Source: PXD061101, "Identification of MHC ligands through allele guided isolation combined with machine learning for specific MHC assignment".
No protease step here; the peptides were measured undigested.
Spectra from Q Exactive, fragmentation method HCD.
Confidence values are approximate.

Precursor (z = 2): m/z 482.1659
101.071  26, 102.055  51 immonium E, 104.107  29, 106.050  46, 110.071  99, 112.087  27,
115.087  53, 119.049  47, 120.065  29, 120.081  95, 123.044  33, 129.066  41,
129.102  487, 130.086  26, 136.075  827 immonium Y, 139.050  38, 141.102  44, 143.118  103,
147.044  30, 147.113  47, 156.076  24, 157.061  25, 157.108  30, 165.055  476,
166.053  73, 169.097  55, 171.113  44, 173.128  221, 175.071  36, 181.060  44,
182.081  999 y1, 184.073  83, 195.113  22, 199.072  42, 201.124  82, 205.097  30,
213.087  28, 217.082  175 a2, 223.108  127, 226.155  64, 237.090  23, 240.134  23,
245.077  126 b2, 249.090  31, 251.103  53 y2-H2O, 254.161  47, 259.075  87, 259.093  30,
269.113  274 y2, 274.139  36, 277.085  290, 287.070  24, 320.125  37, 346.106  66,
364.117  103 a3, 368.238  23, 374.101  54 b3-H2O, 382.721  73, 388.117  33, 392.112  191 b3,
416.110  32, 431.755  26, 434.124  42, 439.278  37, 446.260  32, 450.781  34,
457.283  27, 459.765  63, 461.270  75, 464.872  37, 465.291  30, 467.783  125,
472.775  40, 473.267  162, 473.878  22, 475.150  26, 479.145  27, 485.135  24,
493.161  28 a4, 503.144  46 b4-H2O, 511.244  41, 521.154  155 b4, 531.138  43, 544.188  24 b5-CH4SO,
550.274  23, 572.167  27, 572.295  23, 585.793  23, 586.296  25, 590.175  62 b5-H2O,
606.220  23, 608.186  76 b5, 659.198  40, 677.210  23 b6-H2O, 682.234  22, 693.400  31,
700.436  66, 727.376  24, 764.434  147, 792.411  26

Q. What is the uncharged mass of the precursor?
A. Taking the proton mass 1.00728 off the m/z and then multiplying by 2 gives 962.317 Da.

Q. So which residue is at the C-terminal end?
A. Y (tyrosine).

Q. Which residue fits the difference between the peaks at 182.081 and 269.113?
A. That is a gap of 87.032, so it matches serine (S) (residue mass 87.032).

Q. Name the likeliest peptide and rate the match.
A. DEM(+15.99)ESSSY, confident

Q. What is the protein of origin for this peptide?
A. PHD finger protein 6 (PHF6, Q8IWS0), residues 188 to 195.

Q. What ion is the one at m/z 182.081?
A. The annotation at m/z 182.081 is y1, which stands for the last residue (Y), charge 1+.

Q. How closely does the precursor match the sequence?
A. The expected m/z is 482.1660, making the error -0.3 ppm.

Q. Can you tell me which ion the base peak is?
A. Peak m/z 182.081 -> y1: the last residue (Y), charge 1+.